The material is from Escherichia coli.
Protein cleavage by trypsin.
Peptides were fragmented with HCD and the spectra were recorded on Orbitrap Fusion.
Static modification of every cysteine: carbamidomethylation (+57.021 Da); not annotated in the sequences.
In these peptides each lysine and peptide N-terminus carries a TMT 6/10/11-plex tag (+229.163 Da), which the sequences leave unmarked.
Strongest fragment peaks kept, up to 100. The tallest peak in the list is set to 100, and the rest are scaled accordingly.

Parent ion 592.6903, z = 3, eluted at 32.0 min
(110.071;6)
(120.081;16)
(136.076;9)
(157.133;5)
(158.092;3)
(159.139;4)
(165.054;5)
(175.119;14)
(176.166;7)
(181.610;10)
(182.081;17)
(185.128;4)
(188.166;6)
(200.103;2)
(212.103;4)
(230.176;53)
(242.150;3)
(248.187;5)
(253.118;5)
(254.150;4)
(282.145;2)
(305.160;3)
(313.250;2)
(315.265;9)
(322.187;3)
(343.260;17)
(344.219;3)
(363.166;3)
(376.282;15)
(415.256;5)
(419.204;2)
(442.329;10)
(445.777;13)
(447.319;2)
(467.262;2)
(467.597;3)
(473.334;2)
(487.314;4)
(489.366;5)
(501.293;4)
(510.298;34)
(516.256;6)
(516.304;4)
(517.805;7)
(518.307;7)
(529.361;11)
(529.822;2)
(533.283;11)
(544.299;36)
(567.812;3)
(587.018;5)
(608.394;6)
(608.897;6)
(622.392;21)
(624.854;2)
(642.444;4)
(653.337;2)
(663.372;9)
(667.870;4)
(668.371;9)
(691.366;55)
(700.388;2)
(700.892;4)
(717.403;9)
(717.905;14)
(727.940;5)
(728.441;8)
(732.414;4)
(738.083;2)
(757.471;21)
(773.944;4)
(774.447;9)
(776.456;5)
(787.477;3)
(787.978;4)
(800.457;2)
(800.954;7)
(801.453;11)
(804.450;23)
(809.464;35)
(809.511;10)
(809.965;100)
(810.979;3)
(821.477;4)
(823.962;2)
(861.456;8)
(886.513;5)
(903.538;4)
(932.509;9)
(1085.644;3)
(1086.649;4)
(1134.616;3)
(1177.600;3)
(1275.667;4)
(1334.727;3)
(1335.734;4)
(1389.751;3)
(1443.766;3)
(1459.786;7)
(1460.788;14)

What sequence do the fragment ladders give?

The precursor at m/z 592.6903 with charge 3+ has a neutral mass of 1775.049 Da.

Reading the y ions from the C-terminus, with water plus a proton (19.018) as the start:
y1 175.119: +156.101 = R
y2 322.187: +147.068 = F
y4 533.283: +211.096 = a gap that fits N + P (order open)
y? 1134.616: +601.333 = an open gap
y? 1334.727: +200.111 = a gap that fits L/I + S, or T + V (order open)
Gap from the last y ion to MH+: 441.33 = a gap that fits L/I + V, after taking off the terminal +229.16 (order open)

b series, reading in from the N-terminus, initial value a proton (1.007):
b1 343.260: +342.253 = L/I with the terminal +229.16
b2 442.329: +99.069 = V
b3 529.361: +87.032 = S
b4 642.444: +113.083 = L/I
b5 757.471: +115.027 = D
b6 886.513: +129.042 = E

b 886.513 plus y 533.283 differs from the neutral mass plus two protons by 357.27 = K(+229.16)

From these steps alone: LVSLDEK[gap 211.096]FR. Leu and Ile weigh the same, so both are written L.

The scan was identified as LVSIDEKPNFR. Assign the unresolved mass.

PN accounts for the 211.096 gap (calc. 211.096).
Calculated mass 1775.035 Da; observed 1775.049 Da.

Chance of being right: 0.99
Peaks accounted for: Imm-F at 120.081 | y1-NH3 at 158.092 | y1 at 175.119 | y2-NH3 at 305.160 | a1 at 315.265 | y2 at 322.187 | b1 at 343.260 | y3-NH3 at 419.204 | b2 at 442.329 | y5^2 at 445.777 | y6-H2O^2 at 501.293 | y6^2 at 510.298 | y4-NH3 at 516.256 | b3 at 529.361 | y4 at 533.283 | y7^2 at 567.812 | prec-NH3^3 at 587.018 | b7^2 at 622.392 | b4 at 642.444 | y9^2 at 667.870 | y10^2 at 717.403 | y10^2 isotope at 717.905 | b9^2 at 727.940 | b5 at 757.471 | b6 at 886.513 | y7 at 1134.616 | y9 at 1334.727 | y9 isotope at 1335.734